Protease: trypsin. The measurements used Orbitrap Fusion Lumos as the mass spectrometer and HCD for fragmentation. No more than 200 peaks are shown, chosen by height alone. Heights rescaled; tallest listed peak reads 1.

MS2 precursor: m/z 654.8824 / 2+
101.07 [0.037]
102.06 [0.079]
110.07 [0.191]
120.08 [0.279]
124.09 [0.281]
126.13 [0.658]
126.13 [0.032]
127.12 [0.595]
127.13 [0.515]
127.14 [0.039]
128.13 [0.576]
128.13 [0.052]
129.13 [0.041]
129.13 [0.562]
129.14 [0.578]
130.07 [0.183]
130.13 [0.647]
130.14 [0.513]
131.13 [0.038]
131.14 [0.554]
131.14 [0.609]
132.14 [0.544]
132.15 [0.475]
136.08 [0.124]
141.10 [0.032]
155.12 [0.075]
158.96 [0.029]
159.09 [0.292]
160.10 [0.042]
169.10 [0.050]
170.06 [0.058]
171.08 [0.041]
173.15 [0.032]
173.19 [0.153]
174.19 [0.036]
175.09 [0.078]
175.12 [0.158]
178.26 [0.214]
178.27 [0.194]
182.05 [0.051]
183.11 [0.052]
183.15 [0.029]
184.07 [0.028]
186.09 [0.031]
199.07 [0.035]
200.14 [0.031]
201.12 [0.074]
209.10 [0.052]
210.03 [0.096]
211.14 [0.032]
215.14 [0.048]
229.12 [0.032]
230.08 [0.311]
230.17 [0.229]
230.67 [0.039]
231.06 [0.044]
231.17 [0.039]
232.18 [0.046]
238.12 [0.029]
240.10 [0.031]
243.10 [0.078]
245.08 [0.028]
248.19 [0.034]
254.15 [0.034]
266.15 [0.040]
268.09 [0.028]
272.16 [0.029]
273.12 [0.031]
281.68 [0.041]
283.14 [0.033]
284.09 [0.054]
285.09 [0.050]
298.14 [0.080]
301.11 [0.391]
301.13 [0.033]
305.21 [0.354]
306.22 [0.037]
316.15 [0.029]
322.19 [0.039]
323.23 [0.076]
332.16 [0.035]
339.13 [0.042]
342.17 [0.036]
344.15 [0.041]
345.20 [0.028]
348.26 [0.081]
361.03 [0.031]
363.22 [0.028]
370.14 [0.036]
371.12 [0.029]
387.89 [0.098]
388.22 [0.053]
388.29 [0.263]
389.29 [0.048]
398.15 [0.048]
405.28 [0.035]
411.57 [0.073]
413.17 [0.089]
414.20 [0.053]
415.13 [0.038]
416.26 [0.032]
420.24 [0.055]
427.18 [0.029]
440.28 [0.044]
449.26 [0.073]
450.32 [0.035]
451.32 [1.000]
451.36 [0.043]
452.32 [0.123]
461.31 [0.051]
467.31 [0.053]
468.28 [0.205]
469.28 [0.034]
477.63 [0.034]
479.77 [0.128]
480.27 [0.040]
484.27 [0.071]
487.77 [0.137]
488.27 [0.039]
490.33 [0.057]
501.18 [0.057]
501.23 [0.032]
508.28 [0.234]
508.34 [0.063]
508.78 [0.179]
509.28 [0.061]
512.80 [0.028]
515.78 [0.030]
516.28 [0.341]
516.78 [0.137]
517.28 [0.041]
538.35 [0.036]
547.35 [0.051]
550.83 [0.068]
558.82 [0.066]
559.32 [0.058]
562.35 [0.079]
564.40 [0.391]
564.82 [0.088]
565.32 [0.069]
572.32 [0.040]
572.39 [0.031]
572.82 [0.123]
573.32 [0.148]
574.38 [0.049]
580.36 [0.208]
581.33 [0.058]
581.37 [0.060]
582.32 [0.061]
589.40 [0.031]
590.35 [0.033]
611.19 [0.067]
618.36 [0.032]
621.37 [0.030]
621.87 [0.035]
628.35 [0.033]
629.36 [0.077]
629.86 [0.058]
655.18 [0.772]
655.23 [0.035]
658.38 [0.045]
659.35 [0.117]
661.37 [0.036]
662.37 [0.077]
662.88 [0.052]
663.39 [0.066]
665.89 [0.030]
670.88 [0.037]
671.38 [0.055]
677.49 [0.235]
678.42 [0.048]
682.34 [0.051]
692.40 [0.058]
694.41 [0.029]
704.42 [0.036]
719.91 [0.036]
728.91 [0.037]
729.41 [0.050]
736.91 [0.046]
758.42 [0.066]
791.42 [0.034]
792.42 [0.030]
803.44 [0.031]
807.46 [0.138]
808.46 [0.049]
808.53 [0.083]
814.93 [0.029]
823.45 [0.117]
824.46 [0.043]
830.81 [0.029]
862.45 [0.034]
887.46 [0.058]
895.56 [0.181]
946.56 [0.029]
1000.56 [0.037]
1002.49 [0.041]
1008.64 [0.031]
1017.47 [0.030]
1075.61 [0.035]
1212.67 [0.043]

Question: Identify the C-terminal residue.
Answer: Lysine (K).

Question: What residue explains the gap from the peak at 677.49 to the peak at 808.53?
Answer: The gap amounts to 131.04; the matching residue is methionine (M) at residue mass 131.04.

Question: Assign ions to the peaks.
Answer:
126.13 reporter
126.13 reporter
127.12 reporter
127.13 reporter
127.14 reporter
128.13 reporter
128.13 reporter
129.13 reporter
129.13 reporter
129.14 reporter
130.13 reporter
130.14 reporter
131.13 reporter
131.14 reporter
131.14 reporter
132.14 reporter
132.15 reporter
230.08 b2
254.15 internal ALS-H2O
272.16 internal ALS
273.12 a3
284.09 b3-NH3
301.11 b3
305.21 cleaved tag
306.22 cleaved tag M+1
332.16 internal LSM
414.20 b4
451.32 y1
452.32 y1 M+1
501.23 b5
564.40 y2
677.49 y3
808.53 y4
895.56 y5
1008.64 y6

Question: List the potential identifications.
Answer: NDALSMIIK(+304.21)
Chance of being right: 0.99

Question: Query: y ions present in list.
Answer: y1, y2, y3, y4, y5 and y6.

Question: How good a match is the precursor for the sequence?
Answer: The calculated m/z equals 654.8795; accordingly, the error equals +4.5 ppm.

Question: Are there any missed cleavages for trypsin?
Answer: Zero missed sites.